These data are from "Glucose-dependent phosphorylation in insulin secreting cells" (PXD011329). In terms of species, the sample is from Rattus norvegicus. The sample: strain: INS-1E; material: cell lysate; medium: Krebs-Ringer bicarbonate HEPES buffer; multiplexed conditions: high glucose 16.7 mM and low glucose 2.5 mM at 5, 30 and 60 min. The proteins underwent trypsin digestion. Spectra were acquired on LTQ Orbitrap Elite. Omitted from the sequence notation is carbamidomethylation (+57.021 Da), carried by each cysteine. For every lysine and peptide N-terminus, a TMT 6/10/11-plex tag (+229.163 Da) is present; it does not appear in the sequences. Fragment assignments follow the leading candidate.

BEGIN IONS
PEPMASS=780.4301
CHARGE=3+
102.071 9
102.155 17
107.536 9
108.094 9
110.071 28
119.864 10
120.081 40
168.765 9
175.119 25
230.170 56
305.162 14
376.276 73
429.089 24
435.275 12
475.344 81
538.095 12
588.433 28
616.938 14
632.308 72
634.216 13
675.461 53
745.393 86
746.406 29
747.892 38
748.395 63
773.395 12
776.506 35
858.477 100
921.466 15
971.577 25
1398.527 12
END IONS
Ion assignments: y1 +K at 376.276; y2 +V at 475.344; y3 +I at 588.433; y4 +S at 675.461; y5 +T at 776.506; b4 at 632.308; b5 +I at 745.393; b6 +I at 858.477; immonium F at 120.081; tag ion at 230.170
Proposed peptide: EASDIILTDDNFTSIVK - very strong
PTMs: only the fixed ones
Mass error: +0.5 ppm
Share of listed intensity explained: 61%
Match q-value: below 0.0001
Order not shown by the fragments: E1-D4, L7-F12